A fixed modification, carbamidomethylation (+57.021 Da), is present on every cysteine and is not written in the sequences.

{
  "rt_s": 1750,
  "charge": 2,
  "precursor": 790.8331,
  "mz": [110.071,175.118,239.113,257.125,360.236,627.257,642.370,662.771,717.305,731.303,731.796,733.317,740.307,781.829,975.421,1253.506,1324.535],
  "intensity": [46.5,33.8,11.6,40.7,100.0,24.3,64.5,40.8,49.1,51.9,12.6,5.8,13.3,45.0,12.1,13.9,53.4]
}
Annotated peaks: 110.071 (immonium H), 239.113 (y2-H2O), 257.125 (y2), 627.257 (b10++), 662.771 (b11++), 731.303 (b12++), 733.317 (y12++), 781.829 (precursor-H2O++), 1253.506 (b10), 1324.535 (b11)
Proposed peptide: DRVNEDEHEEAHT, probability 0.90
Formula: C62H93N21O28 | Calculated mass: 1579.6499 Da | Matched intensity: 54% | Backbone bonds with an ion: 4 of 12 | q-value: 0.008 | Species: Pseudomonas putida | Observed mass: 1579.652 Da | Order taken from the database: R2-E10

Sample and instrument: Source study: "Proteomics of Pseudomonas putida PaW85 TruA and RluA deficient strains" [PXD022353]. This sample is of Pseudomonas putida KT2440 origin. Sample conditions: strain: PaW85 (KT2440 isogenic); material: whole cells; genotype: wild type; medium: M9 glucose + casamino acids; time: mid-log phase. Proteins were proteolysed with trypsin. Data were collected on LTQ Orbitrap XL.